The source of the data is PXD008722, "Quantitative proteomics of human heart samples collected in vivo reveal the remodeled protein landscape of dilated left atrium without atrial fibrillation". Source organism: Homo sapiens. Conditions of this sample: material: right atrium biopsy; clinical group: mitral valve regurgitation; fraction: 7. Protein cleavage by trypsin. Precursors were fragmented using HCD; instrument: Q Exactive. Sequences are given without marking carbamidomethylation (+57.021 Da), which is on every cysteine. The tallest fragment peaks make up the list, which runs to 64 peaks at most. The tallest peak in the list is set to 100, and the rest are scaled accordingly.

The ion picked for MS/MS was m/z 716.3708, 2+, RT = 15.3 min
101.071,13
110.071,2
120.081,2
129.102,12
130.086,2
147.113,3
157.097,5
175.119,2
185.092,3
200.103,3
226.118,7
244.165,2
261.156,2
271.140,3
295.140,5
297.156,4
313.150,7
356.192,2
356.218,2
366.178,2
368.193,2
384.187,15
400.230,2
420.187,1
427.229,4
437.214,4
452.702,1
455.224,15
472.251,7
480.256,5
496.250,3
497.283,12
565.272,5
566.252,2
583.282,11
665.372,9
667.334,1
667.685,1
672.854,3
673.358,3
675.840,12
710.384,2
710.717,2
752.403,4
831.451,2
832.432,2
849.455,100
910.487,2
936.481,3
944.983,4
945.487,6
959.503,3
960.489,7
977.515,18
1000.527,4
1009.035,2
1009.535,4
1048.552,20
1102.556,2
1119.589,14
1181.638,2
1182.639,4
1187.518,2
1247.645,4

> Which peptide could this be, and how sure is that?
SPQAAQPSPAPPGAR (99%)

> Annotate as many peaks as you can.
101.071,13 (Q immonium)
110.071,2 (?)
120.081,2 (?)
129.102,12 (?)
130.086,2 (?)
147.113,3 (?)
157.097,5 (a2)
175.119,2 (y1)
185.092,3 (b2)
200.103,3 (internal QA)
226.118,7 (internal PQ)
244.165,2 (?)
261.156,2 (?)
271.140,3 (internal QAA)
295.140,5 (b3-H2O)
297.156,4 (internal PQA)
313.150,7 (b3)
356.192,2 (a4)
356.218,2 (?)
366.178,2 (b4-H2O)
368.193,2 (y8-NH3++)
384.187,15 (b4)
400.230,2 (y4)
420.187,1 (?)
427.229,4 (a5)
437.214,4 (b5-H2O)
452.702,1 (?)
455.224,15 (b5)
472.251,7 (?)
480.256,5 (y5-NH3)
496.250,3 (internal PQAAQ)
497.283,12 (y5)
565.272,5 (b6-H2O)
566.252,2 (b6-NH3)
583.282,11 (b6)
665.372,9 (y7)
667.334,1 (?)
667.685,1 (?)
672.854,3 (y14++)
673.358,3 (y14++ M+1)
675.840,12 (?)
710.384,2 (?)
710.717,2 (?)
752.403,4 (y8)
831.451,2 (y9-H2O)
832.432,2 (y9-NH3)
849.455,100 (y9)
910.487,2 (?)
936.481,3 (?)
944.983,4 (?)
945.487,6 (?)
959.503,3 (y10-H2O)
960.489,7 (y10-NH3)
977.515,18 (y10)
1000.527,4 (?)
1009.035,2 (?)
1009.535,4 (?)
1048.552,20 (y11)
1102.556,2 (y12-NH3)
1119.589,14 (y12)
1181.638,2 (?)
1182.639,4 (?)
1187.518,2 (?)
1247.645,4 (y13)